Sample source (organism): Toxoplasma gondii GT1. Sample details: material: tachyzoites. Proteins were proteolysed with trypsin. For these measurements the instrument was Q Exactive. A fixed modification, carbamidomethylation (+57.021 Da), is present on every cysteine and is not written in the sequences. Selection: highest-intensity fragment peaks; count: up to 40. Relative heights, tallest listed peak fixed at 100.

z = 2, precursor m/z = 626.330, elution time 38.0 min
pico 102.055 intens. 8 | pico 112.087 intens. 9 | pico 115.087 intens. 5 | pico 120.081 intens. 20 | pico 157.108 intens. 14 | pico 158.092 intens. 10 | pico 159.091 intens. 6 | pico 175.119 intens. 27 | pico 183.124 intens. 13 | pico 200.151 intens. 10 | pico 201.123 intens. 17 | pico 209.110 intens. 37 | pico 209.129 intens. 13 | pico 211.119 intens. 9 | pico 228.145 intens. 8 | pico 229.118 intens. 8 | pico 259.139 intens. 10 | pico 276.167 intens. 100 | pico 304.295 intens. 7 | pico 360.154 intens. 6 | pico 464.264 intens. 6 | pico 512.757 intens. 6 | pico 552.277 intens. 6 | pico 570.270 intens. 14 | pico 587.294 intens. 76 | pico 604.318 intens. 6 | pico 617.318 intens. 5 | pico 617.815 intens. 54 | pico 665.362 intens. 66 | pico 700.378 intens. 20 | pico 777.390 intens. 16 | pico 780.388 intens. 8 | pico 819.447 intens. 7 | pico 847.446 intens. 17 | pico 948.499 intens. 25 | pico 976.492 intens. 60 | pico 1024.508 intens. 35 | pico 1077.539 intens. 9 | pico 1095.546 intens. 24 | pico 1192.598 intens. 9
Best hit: RAPFDLFETR (prob. 99%)
Modifications: none; Calculated monoisotopic mass: 1250.6408 Da; Intensity explained: 85%; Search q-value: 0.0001
Ions assigned:
* 175.119 = y1
* 276.167 = y2
* 552.277 = y4
* 665.362 = y5
* 780.388 = y6
* 1024.508 = y8
* 512.757 = y8++
* 1095.546 = y9
* 228.145 = b2
* 587.294 = b5
* 700.378 = b6
* 847.446 = b7
* 976.492 = b8
* 1077.539 = b9
* 157.108 = y1-H2O
* 158.092 = y1-NH3
* 259.139 = y2-NH3
* 211.119 = b2-NH3
* 570.270 = b5-NH3
* 200.151 = a2
* 819.447 = a7
* 948.499 = a8
* 617.318 = parent-H2O++
* 617.815 = parent-NH3++
* 201.123 = internal-DL-CO
* 229.118 = internal-DL
* 360.154 = internal-PFD
* 102.055 = imm(E)
* 112.087 = imm(R-NH3)
* 120.081 = imm(F)